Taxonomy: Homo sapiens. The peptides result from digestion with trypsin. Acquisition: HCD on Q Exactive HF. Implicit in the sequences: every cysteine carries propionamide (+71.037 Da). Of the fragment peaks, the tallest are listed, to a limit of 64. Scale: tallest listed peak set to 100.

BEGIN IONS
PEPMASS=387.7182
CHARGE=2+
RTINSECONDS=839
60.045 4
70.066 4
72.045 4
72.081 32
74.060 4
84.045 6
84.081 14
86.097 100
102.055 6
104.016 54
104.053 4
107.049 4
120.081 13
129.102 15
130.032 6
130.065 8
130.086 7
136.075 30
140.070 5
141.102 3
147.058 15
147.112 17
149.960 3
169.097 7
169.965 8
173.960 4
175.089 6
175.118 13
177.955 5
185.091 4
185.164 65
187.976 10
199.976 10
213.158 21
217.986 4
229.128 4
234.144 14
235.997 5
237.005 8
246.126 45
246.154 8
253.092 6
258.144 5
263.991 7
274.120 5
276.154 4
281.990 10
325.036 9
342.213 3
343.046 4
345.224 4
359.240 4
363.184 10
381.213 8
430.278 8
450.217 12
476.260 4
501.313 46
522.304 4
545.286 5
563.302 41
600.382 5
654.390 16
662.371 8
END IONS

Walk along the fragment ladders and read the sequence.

The neutral mass calculated from the precursor m/z 387.7182 and charge 2+ is 773.422 Da.

Reading from the C-terminal end, the y series starts at water plus a proton (19.018):
y1 175.118: +156.100 = R
y2 246.154: +71.036 = A
y3 359.240: +113.086 = L/I
y4 430.278: +71.038 = A
y5 501.313: +71.035 = A
y6 600.382: +99.069 = V
Whole peptide (MH+) minus the last y ion: 174.05 = C(+71.04)

The match is the peptide CVAALAR. Its calculated mass is 773.422 Da. The mass differences alone cannot distinguish L from I.

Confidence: almost certain
Peak identities:
V immonium: 72.081
L/I immonium: 86.097
a_1: 147.058
y_1: 175.118
y_2-NH3: 229.128
a_2: 246.126
y_2: 246.154
b_2: 274.120
y_3-NH3: 342.213
y_3: 359.240
y_4: 430.278
y_5: 501.313
y_6: 600.382